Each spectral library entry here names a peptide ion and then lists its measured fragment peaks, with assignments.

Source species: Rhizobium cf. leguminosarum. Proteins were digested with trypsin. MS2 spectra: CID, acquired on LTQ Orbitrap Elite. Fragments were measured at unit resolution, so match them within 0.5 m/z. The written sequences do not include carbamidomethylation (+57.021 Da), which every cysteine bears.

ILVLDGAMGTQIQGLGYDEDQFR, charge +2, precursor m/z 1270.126
694.30 19 y5
809.36 17 y6
972.28 15 y7
1029.38 83 y8
1030.38 35 y8 isotope
1099.45 21 b11
1100.46 17 b11 isotope
1107.44 15 y20^2+
1138.45 14
1142.53 25 y9
1156.80 16
1199.52 100 y10
1200.53 44 y10 isotope
1210.61 15
1212.57 37 b12
1213.67 15 b12 isotope
1252.04 15
1252.54 35
1260.62 16
1310.55 33 y11-17
1311.55 24 y11-17 isotope
1322.47 15
1327.62 36 y11
1328.54 34 y11 isotope
1340.71 26 b13
1440.70 37 y12
1441.21 14
1441.67 21
1493.87 15 b15-17
1510.80 20 b15
1568.90 18 y13
1622.25 24
1669.81 16 y14
1670.71 14 y14 isotope
1707.37 16
1726.83 49 y15
1727.91 49 y15 isotope
1858.75 24
1985.89 16 y18
1986.91 16 y18 isotope
Certainty: 0.99

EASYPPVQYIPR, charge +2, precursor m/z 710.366
269.88 4 b3-18
271.93 10 y2
385.09 4 y3
405.02 6
415.02 5
423.04 5 a4
433.01 12 b4-18
451.02 4 b4
485.11 100 y8^2+
485.60 39
548.14 5
566.65 5 y9^2+
567.10 4
596.18 13
596.73 5
601.13 5
610.25 6 y10^2+
632.19 3
644.75 17
645.19 10 b6
676.27 9 y5
677.29 4 y5 isotope
692.26 5
701.21 7 p-18^2+
872.39 18 y7
873.38 6 y7 isotope
892.38 4
893.45 4
936.44 3
969.50 97 y8
970.51 32 y8 isotope
1004.44 6
1017.34 5 b9-18
1130.40 5 b10-18
1132.51 3 y9
1148.56 8 b10
1149.47 4 b10 isotope
1191.55 12
1192.57 10
1219.57 4 y10
Certainty: 0.99

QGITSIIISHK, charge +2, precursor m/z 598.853
299.00 2
303.99 4
311.93 2
328.58 3
329.02 6
371.01 4 y3
383.00 1
484.16 5 y4
484.59 5
485.08 3
525.87 4
543.96 7
572.20 2
580.14 1
580.70 4
581.08 5
581.80 2
589.21 21
589.70 79
590.11 100 p-18^2+
645.75 2
656.27 3
657.21 4
696.22 2 b7-17
709.69 2
710.35 2 y6
744.70 3
745.25 8
745.73 5
752.79 2
766.75 4
767.26 3
767.66 2
788.23 3
788.66 3
797.34 3 y7
815.32 2
815.67 2
898.45 4 y8
968.38 2
Certainty: 0.95

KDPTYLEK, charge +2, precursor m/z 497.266
146.87 1
198.92 2
208.87 4
225.99 16 b2-18
226.97 13
243.98 13 b2
258.01 1
276.01 3 y2
375.60 5 y6^2+
389.04 2
397.61 1
433.12 2
467.09 4
467.54 2
475.25 2
479.20 3
479.60 3
480.02 2
487.70 8
488.67 100 p-18^2+
489.16 36 p-17^2+
552.20 2 y4
604.20 3
605.23 2
718.35 4 b6
719.36 2 b6 isotope
732.28 2 y6-18
749.57 2
750.37 100 y6
751.35 43 y6 isotope
752.18 2
762.34 3
763.35 2
818.38 1
830.37 2 b7-17
847.38 10 b7
848.37 5
864.60 1
865.39 56 y7
866.37 27 y7 isotope
Certainty: 0.99

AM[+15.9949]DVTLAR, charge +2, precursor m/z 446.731
137.85 18
201.81 13
218.85 26 b2
245.99 17 y2
249.00 26
277.01 23
303.02 14
334.00 18 b3
348.11 9
359.19 11 y3
396.84 10
405.04 17
411.15 15 y7^2+
414.67 41
415.16 16 b4-18
416.17 13
429.11 10
433.02 28 b4
436.68 11
437.18 19
437.60 25 p-18^2+
438.09 22
460.18 59 y4
461.15 11 y4 isotope
487.26 12
499.20 28
538.70 25
539.19 15
559.28 17 y5
576.25 17
576.68 8
590.31 9
599.34 9
616.28 48
617.20 19
650.27 9
674.35 100 y6
675.35 54 y6 isotope
695.37 21
760.36 12
Certainty: 0.99

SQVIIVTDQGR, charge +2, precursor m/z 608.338
215.84 30 b2
314.93 37 b3
360.07 14 y3
362.93 25
417.08 14
428.03 36 b4
434.00 18
443.95 33
462.05 14
475.08 51 y4
505.58 21
514.46 17
523.05 14
529.58 23
541.18 46 b5
555.62 14
563.58 14
576.10 58 y5
577.02 24 y5 isotope
586.52 16
586.96 14
590.11 46
590.51 15
591.10 19
596.04 13
598.53 42
598.97 41 p-18^2+
599.60 31
640.22 19 b6
675.19 100 y6
676.19 18 y6 isotope
723.19 14
741.30 15 b7
788.35 85 y7
789.28 45 y7 isotope
825.26 19
901.36 58 y8
902.37 36 y8 isotope
1000.46 25 y9
1001.41 15 y9 isotope
Certainty: 0.99